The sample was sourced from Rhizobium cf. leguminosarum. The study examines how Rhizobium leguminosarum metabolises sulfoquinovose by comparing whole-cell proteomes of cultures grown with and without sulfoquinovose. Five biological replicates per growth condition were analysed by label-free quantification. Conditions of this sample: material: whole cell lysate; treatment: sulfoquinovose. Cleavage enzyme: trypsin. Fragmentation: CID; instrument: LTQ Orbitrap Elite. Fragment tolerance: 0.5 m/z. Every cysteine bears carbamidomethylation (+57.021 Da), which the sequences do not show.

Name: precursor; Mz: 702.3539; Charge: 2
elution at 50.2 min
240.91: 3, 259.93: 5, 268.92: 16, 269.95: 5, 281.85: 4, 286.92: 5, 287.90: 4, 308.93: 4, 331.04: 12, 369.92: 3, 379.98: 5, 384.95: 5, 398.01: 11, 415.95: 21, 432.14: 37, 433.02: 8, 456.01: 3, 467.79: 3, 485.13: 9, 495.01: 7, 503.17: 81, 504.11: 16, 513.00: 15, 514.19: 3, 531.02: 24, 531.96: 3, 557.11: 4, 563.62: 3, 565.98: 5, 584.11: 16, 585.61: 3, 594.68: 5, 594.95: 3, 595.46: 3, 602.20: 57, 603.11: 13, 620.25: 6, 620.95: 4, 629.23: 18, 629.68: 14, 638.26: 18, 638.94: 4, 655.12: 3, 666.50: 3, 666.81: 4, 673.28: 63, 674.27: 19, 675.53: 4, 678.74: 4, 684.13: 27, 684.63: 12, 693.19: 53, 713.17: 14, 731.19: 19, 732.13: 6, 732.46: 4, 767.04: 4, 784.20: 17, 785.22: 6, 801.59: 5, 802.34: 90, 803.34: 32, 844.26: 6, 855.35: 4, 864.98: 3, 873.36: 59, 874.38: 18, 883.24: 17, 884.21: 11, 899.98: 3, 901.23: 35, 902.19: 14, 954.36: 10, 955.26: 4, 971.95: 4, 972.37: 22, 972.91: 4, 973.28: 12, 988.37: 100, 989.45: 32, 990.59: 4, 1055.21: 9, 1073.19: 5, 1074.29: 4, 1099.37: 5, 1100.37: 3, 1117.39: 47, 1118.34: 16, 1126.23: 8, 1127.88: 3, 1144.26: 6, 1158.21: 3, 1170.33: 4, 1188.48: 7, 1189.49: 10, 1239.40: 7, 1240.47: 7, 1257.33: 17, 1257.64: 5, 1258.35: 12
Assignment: AGSAEDAEAVATALK (prob. 99%)
Theoretical neutral mass: 1402.6940 Da; Precursor error: -0.5 ppm; Intensity explained: 78%; Backbone bonds with an ion: 12 of 14; Observed mass: 1402.693 Da; Residues the ladder does not order: A1-G2, A9-V10
Peak annotations:
- 259.93: y2
- 268.92: b4-H2O
- 286.92: b4
- 331.04: y3
- 398.01: b5-H2O
- 415.95: b5
- 432.14: y4
- 433.02: y4+i
- 485.13: y5-H2O
- 503.17: y5
- 504.11: y5+i
- 513.00: b6-H2O
- 514.19: b6-H2O+i
- 531.02: b6
- 531.96: b6+i
- 584.11: b7-H2O
- 594.68: y12²⁺
- 602.20: y6 or b7
- 638.26: y13²⁺
- 673.28: y7
- 674.27: y7+i
- 693.19: prec-H2O²⁺
- 713.17: b8-H2O
- 731.19: b8
- 732.13: b8+i
- 784.20: b9-H2O
- 802.34: y8
- 803.34: y8+i
- 855.35: y9-H2O
- 873.36: y9
- 874.38: y9+i
- 883.24: b10-H2O
- 884.21: b10-H2O+i
- 901.23: b10
- 902.19: b10+i
- 954.36: b11-H2O
- 955.26: b11-H2O+i
- 972.37: b11
- 988.37: y10
- 989.45: y10+i
- 1099.37: y11-H2O
- 1117.39: y11
- 1118.34: y11+i
- 1188.48: y12
- 1239.40: b14-H2O
- 1240.47: b14-H2O+i
- 1257.33: b14